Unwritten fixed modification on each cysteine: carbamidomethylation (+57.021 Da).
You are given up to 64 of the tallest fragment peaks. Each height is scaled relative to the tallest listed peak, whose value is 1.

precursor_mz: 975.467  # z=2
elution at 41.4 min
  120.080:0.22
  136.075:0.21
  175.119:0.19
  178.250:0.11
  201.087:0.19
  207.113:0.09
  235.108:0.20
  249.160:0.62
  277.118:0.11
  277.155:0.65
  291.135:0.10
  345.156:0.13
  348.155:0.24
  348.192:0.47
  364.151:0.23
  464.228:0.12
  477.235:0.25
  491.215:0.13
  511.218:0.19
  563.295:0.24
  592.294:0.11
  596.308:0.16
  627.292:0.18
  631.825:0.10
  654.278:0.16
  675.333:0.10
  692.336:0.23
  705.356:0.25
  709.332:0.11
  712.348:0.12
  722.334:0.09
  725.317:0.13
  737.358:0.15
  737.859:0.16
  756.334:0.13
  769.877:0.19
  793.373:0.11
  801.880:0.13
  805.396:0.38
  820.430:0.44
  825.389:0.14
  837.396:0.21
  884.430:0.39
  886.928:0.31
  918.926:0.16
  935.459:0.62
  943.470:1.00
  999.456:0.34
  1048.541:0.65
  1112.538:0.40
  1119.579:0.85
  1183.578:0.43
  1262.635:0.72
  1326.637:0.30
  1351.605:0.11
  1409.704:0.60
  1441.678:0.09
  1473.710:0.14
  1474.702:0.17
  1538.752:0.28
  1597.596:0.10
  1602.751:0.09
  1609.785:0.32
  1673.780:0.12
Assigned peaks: 175.119 -> y(1); 464.228 -> y(4); 627.292 -> y(5); 756.334 -> y(6); 884.430 -> y(7); 999.456 -> y(8); 1112.538 -> y(9); 1183.578 -> y(10); 592.294 -> y(10)(2+); 1326.637 -> y(11); 1473.710 -> y(12); 737.358 -> y(12)(2+); 1602.751 -> y(13); 801.880 -> y(13)(2+); 1673.780 -> y(14); 837.396 -> y(14)(2+); 918.926 -> y(15)(2+); 277.155 -> b(2); 348.192 -> b(3); 477.235 -> b(4); 563.295 -> y(5)-64; 692.336 -> y(6)-64; 820.430 -> y(7)-64; 935.459 -> y(8)-64; 1048.541 -> y(9)-64; 1119.579 -> y(10)-64; 1262.635 -> y(11)-64; 1409.704 -> y(12)-64; 705.356 -> y(12)-64(2+); 1538.752 -> y(13)-64; 769.877 -> y(13)-64(2+); 1609.785 -> y(14)-64; 805.396 -> y(14)-64(2+); 886.928 -> y(15)-64(2+); 249.160 -> a(2); 943.470 -> prec-64(2+); 348.155 -> internal-AEF; 364.151 -> internal-YAE; 491.215 -> internal-AEFE(+14.02); 511.218 -> internal-YAEF; 120.080 -> immonium F; 136.075 -> immonium Y; 737.859 -> y(12)(2+) isotope; 1474.702 -> y(12) isotope
Possible sequences:
- IYAEFE(+14.02)ALDKEYAAM(+15.99)R (highly likely, 90%)
Modifications: methylation on E6 and oxidation on M15; Calculated mass: 1948.9241 Da; Matched intensity: 85%; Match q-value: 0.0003; Neutral mass: 1948.919 Da; Order not shown by the fragments: A13-M15

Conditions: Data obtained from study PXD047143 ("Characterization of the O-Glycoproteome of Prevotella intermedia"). Organism(s): Prevotella intermedia ATCC 25611 = DSM 20706. Sample conditions: strain: ATCC 25611. The proteins underwent trypsin digestion. MS instrument: Orbitrap Fusion Lumos.